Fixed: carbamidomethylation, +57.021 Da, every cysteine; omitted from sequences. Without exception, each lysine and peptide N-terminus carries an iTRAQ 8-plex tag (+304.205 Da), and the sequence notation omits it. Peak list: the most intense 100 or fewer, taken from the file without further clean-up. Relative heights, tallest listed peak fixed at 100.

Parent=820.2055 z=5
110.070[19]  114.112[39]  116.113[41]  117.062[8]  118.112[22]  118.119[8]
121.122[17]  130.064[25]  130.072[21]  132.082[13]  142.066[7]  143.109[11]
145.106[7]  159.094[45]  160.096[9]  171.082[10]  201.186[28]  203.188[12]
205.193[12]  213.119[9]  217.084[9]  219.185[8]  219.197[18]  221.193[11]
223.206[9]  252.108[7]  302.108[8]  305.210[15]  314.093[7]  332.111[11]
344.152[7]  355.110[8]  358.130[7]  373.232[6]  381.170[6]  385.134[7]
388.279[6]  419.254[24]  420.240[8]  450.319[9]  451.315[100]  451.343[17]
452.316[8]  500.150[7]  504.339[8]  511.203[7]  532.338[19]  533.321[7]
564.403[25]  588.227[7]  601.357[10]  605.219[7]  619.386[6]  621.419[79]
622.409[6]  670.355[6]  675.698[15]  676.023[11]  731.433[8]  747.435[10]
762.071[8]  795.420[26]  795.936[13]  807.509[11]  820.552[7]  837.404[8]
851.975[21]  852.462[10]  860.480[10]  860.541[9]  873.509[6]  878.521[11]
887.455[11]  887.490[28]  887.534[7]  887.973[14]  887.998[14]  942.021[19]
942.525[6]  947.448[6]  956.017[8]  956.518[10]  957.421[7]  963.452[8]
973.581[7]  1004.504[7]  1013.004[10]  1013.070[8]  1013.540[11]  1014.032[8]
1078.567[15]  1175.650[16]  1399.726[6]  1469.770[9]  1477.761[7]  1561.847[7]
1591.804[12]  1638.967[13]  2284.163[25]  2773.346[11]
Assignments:
mz,ion
451.315,y1 +K
564.403,y2 +I
621.419,y3 +G
807.509,y4 +W
419.254,b1 +N
532.338,b2 +L
747.435,b4 +SQ
973.581,b6 +IL
1175.650,b8 +SD
795.420,b11++ +REE
851.975,b12++ +I
887.490,b13++ +A
956.017,b14++ +H
675.698,b15+++ +N
1078.567,b16++ +M
2284.163,b17 +Q
762.071,b17+++
2773.346,b21
963.452,b22+++ +D
601.357,b3-H2O
1004.504,b15-NH3++
504.339,a2
252.108,internal HN
332.111,internal TDD
110.070,imm H
159.094,imm W
305.210,cleaved tag
114.112,tag reporter
116.113,tag reporter
118.112,tag reporter
118.119,tag reporter
121.122,tag reporter
160.096,imm W M+1
452.316,y1 M+1
887.998,b13++ M+1
956.518,b14++ M+1
Best match: NLSQILSDREEIAHNMQCTLDDATDDWGIK (99%)
Chemical formula: C159[13C]14H278N48[15N]2O60S2; Error: -4.4 ppm; Bond coverage: 18 of 29; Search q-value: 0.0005; Protein match: Band 7 domain-containing protein (STOM, A0ABI7WYG0); Protein positions: 185-214; Species: Felis catus; Measured neutral mass: 4095.991 Da; Stretches of unproven order: S3-Q4, S7-D8, R9-E11, C18-D21, A23-D26

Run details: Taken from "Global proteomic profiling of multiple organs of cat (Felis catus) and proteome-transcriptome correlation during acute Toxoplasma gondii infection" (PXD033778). Sample: Felis catus. Sample details: time: 7 days post-infection. Digestion: trypsin. The spectra were recorded on TripleTOF 5600.